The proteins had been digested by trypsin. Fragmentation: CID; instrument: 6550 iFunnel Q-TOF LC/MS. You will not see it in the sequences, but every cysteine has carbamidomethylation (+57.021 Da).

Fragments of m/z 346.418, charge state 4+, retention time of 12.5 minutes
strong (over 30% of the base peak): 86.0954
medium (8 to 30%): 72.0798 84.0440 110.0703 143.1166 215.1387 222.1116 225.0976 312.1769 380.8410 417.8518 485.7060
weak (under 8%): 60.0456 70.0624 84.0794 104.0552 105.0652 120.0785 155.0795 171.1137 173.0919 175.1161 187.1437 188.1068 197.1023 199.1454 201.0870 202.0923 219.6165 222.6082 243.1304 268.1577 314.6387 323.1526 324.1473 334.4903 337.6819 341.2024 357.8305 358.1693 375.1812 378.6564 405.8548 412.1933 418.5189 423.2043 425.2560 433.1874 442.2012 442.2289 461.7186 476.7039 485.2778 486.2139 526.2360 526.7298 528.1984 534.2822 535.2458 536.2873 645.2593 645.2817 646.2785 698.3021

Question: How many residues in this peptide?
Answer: Residue count: 12.

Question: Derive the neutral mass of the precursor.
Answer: Take the m/z, subtract 1.00728, multiply what remains by 4, and you get 1381.643 Da.

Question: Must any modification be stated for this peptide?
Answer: No modifications to list.

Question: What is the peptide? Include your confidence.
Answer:
* LEAVSHTSDMHR (99%)

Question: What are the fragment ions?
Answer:
mz,ion
175.12,y1
312.18,y2
222.11,y3++
645.28,y5
442.20,y7++
485.71,y8++
324.15,y8+++
535.25,y9++
380.84,y10+++
243.13,b2
433.19,y7-H2O++
476.70,y8-H2O++
526.24,y9-H2O++
526.73,y9-NH3++
461.72,b9-H2O++
215.14,a2
143.12,int(AV-CO)
171.11,int(AV)
173.09,int(EA-CO)
197.10,int(SH-CO)
201.09,int(EA)
225.10,int(SH)
72.08,Imm-V
84.04,Imm-E-H2O
86.10,Imm-L/I
104.06,Imm-M
110.07,Imm-H

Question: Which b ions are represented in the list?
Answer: b2.

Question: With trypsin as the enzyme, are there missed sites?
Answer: Zero.

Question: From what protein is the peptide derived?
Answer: Adenylyl cyclase-associated protein 1 (CAP1, Q01518), residues 18 to 29.

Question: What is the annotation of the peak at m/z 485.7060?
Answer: The peak at m/z 485.7060 comes from y8++, that is, the last 8 residues (SHTSDMHR), charge 2+.